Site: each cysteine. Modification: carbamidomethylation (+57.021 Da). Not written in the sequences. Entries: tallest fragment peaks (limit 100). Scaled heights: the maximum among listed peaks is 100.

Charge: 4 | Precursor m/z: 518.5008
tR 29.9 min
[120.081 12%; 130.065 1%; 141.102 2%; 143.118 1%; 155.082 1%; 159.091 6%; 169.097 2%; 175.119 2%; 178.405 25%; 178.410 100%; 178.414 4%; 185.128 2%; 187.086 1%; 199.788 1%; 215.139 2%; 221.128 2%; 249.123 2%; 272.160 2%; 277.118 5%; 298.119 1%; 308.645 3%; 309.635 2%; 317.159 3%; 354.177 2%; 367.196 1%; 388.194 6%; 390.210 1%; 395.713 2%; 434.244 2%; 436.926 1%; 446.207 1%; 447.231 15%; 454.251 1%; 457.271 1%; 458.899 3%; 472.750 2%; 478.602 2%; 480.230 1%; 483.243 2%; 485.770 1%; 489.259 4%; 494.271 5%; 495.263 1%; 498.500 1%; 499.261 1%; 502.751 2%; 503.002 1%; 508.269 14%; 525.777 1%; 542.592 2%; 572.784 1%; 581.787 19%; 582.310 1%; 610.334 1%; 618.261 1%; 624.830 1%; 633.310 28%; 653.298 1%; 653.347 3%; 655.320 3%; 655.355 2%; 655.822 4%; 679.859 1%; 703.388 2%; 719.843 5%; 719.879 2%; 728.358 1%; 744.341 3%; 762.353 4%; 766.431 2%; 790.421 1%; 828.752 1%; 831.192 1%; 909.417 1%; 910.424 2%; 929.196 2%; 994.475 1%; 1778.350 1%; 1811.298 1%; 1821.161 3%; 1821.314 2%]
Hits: {"PAGGAVLHSPGAM[+15.9949]FEWGSQR": "95%"}
Formula: C91H135N27O27S; Matched intensity: 38%; Observed mass: 2069.974 Da; Residues whose order the peaks leave open: P1-A2, G3-A5, V6-H8, P10-G11, S18-Q19
Labelled peaks: immonium F (120.081) | a2 (141.102) | immonium W (159.091) | b2 (169.097) | y1 (175.119) | y5-NH3++ (308.645) | y5++ (317.159) | b5 (354.177) | y3 (390.210) | b9++ (395.713) | y7-H2O++ (446.207) | y4 (447.231) | b11++ (472.750) | b12-H2O++ (499.261) | b12++ (508.269) | b13-H2O++ (572.784) | b13++ (581.787) | y5 (633.310) | b14++ (655.320) | b14++ isotope (655.822) | b8 (703.388) | b15++ (719.843) | y6-H2O (744.341) | y6 (762.353) | b9 (790.421) | y7 (909.417)

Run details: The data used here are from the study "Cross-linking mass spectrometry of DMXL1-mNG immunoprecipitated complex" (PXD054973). The sample originates from Homo sapiens. The sample: strain: U2OS; material: cells; genotype: DMXL1-mNeonGreen tagged; extract: anti-mNeonGreen immunoprecipitate, DSSO cross-linked peptides. The protein sample was treated with trypsin for digestion. Which instrument and fragmentation? Orbitrap Fusion Lumos and HCD.